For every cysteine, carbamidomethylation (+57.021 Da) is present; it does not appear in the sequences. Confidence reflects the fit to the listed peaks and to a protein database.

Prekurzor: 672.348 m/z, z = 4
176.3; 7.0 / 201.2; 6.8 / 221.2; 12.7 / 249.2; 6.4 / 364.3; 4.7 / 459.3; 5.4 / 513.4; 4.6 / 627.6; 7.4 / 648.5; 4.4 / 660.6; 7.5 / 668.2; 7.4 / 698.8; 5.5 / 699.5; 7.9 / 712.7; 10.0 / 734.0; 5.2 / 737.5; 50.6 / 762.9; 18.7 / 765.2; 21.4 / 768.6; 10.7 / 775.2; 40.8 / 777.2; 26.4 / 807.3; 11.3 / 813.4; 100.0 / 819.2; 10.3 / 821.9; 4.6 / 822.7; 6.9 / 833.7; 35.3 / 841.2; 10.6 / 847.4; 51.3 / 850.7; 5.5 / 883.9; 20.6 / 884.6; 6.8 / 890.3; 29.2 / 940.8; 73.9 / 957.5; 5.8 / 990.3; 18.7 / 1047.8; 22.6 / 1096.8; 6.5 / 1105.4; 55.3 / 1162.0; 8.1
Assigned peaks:
mz,ion
712.7,y12^2
777.2,y13^2 +E
833.7,y14^2 +I
940.8,y16^2 +TL
990.3,y17^2 +V
1047.8,y18^2 +D
1105.4,y19^2 +D
737.5,y19^3
1162.0,y20^2 +I
775.2,y20^3
813.4,y21^3 +D
847.4,y22^3 +T
249.2,b2 +FT
364.3,b3 +D
768.6,y13-18^2
841.2,y22-18^3
459.3,b4-18
221.2,a2
890.3,y15^2 or b8-17
668.2,prec-18^4
Best candidate: FTDIDDVTLIEKEREIAAIN[Deamidated]SHR
Certainty: 60%
Lower-ranked matches: FTDIDDVTLIEKER[Deamidated]EIAAINSHR (5%); another sequence or form (35%)
Observed mass: 2685.363 Da

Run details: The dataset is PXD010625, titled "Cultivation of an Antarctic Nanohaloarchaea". Experimental condition: run type: fraction series; organism: Candidatus Nanohaloarchaeum antarcticus with Halorubrum lacusprofundi (enrichment co-culture); material: cells (whole cell protein extract); extract: SDS-PAGE gel slice, in-gel trypsin digest; fraction: gel slice 52-95 kDa. Digestion of the proteins employed trypsin. Analysis was carried out on Orbitrap Fusion Lumos. Fragment m/z values are accurate only to about 0.5.